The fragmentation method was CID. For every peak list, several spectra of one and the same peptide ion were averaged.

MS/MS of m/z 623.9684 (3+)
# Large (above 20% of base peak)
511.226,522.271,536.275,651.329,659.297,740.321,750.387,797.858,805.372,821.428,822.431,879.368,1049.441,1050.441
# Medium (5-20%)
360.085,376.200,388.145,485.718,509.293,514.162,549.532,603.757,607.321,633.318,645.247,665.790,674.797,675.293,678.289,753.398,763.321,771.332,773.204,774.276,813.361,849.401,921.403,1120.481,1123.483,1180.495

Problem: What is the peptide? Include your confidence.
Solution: KFPYPGDDEAVEEFVK
Conf.: 0.99
Next best: nothing close

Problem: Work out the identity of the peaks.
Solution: 522.271 y4, 651.329 y5, 750.387 y6, 821.428 y7, 1180.495 y10, 797.858 y14 2+, 536.275 b4, 633.318 b5, 805.372 b7, 1049.441 b9, 1120.481 b10, 674.797 b12 2+, 659.297 y12-NH3 2+, 740.321 y13-H2O 2+, 665.790 b12-H2O 2+, 514.162 int PGDDE, 645.247 int PYPGDD, 675.293 b12 2+ M+1